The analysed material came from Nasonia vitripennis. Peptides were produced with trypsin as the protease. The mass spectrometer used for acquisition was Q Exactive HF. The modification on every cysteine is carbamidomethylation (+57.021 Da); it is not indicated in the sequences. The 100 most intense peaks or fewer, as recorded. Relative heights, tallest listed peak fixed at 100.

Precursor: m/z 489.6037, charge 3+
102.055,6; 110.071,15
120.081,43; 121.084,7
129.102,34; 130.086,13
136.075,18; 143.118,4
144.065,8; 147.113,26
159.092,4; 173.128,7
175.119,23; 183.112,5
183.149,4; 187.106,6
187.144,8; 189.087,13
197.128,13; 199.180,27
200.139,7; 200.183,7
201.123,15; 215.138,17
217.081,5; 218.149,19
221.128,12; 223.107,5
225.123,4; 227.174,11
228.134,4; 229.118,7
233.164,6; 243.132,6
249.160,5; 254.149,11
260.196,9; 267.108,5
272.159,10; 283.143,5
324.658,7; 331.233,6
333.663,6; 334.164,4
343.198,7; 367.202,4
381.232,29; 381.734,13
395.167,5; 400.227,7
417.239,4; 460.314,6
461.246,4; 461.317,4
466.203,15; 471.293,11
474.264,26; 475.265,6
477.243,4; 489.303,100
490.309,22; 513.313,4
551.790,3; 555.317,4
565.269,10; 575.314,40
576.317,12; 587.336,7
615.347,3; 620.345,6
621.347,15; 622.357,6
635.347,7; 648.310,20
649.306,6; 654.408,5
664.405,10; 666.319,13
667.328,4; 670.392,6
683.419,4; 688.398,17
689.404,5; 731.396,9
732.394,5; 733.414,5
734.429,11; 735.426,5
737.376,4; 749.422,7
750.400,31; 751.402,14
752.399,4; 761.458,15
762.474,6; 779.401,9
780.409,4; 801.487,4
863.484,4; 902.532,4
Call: HEQAVTLLTGLER (confident)
Modified residues: none
Molecular formula: C63H107N19O21
Calculated monoisotopic mass: 1465.7889 Da
Mass error: +0.3 ppm
Explained intensity: 27%
Bonds covered: 10 of 12
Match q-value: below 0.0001
Measured neutral mass: 1465.789 Da
Stretches of unproven order: H1-E2, L11-E12
Annotated peaks:
y1+ +R 175.119
y3+ +LE 417.239
y4+ +G 474.264
y5+ +T 575.314
y6+ +L 688.398
y7+ +L 801.487
y8+ +T 902.532
b2+ +HE 267.108
b3+ +Q 395.167
b4+ +A 466.203
b5+ +V 565.269
b5++ 283.143
b6+ +T 666.319
b6++ 333.663
b7+ +L 779.401
y6-H2O+ 670.392
b6-H2O+ 648.310
b6-H2O++ 324.658
int. AVT-H2O 254.149
int. AVT 272.159
E immonium 102.055
H immonium 110.071
b6++ 13C 334.164
y4+ 13C 475.265
y5+ 13C 576.317
b6+ 13C 667.328
y6+ 13C 689.404
b7+ 13C 780.409